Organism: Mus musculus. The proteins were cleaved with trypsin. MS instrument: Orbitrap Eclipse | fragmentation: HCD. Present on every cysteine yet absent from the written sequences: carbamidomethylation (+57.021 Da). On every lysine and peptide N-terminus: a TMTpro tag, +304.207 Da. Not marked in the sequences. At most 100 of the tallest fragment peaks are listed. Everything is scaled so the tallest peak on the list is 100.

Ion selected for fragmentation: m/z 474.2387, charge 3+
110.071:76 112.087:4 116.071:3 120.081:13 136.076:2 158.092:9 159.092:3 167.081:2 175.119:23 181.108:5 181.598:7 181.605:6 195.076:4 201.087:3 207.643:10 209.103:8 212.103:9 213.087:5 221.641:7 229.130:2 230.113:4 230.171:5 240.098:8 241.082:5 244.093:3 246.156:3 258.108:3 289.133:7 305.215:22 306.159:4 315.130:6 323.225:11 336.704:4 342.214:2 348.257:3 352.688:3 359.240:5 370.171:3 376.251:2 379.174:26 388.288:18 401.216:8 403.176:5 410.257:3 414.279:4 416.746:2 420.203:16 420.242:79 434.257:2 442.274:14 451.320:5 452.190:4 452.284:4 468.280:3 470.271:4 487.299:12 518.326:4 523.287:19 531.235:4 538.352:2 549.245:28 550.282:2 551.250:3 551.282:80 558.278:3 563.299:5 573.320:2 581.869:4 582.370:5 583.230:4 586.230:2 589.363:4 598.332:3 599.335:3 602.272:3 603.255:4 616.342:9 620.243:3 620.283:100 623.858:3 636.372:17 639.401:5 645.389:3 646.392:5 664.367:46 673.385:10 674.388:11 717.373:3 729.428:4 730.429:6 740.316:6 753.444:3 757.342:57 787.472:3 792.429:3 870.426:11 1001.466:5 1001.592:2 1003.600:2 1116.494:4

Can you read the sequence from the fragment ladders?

The precursor at m/z 474.2387 with charge 3+ has a neutral mass of 1419.694 Da.

In the y series, reading runs from the C-terminus and begins at water plus a proton (19.018):
y1 175.119: +156.101 = R
y2 306.159: +131.040 = M
y3 420.203: +114.044 = N
y4 549.245: +129.042 = E
y5 620.283: +71.038 = A
y6 757.342: +137.059 = H
y7 870.426: +113.084 = L/I
y8 1001.466: +131.040 = M
Subtract the last y ion from the whole peptide (MH+): 419.24 = D with the terminal +304.21

b series, read from the N-terminus, starting from a proton (1.007):
b1 420.242: +419.235 = D with the terminal +304.21
b2 551.282: +131.040 = M
b3 664.367: +113.085 = L/I

DMIHAENMR, calculated mass 1419.692 Da, is the peptide that was matched. The mass differences alone cannot distinguish L from I.

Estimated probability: 0.99
Annotated peaks: 110.071 imm(H), 112.087 imm(R-NH3), 158.092 y1-NH3, 175.119 y1, 181.108 internal-HA-CO, 201.087 internal-AE, 209.103 internal-HA, 244.093 internal-EN, 289.133 y2-NH3, 305.215 tag ion, 306.159 y2, 315.130 internal-AEN, 370.171 y6-H2O 2+, 379.174 y6 2+, 401.216 b4 2+, 403.176 y3-NH3, 420.203 y3, 420.242 b1, 452.190 internal-HAEN, 523.287 a2, 531.235 y4-H2O, 549.245 y4, 551.282 b2, 558.278 b7 2+, 602.272 y5-H2O, 603.255 y5-NH3, 620.283 y5, 636.372 a3, 664.367 b3, 740.316 y6-NH3, 757.342 y6, 870.426 y7, 1001.466 y8